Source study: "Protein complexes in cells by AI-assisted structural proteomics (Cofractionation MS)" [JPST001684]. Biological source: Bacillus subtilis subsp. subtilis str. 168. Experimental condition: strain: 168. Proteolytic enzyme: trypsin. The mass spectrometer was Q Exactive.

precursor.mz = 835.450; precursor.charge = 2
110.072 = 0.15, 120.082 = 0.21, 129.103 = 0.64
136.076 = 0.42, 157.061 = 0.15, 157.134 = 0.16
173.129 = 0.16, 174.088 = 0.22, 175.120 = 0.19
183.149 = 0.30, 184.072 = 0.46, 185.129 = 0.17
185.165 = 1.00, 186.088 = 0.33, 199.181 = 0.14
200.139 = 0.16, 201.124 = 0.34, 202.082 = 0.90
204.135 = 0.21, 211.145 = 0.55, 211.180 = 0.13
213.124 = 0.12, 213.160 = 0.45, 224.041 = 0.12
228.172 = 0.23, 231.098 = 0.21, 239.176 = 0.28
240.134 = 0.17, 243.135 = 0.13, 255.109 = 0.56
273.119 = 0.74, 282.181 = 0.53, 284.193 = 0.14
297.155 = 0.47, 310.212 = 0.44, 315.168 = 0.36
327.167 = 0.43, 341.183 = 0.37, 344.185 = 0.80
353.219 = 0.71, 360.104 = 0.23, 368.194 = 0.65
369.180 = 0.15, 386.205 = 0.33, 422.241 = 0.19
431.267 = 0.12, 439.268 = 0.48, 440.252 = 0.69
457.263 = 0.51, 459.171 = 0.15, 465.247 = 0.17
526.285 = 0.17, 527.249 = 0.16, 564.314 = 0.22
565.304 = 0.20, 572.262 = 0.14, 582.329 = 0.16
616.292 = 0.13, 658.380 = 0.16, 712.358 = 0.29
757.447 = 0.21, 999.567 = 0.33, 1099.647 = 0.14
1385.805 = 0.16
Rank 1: LVDDEVEIVVQLNGK
Match probability: 90%
Other contenders: none
Formula: C73H124N18O26 | Calculated monoisotopic mass: 1668.8934 Da | Cleavages seen: 7 of 14 | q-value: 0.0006 | Taxon: Bacillus subtilis | Measured neutral mass: 1668.885 Da
Assigned peaks: [(129.103, "y1-H2O"), (185.165, "a2"), (204.135, "y2"), (213.160, "b2"), (431.267, "y4"), (572.262, "b5"), (658.380, "y6"), (757.447, "y7"), (999.567, "y9")]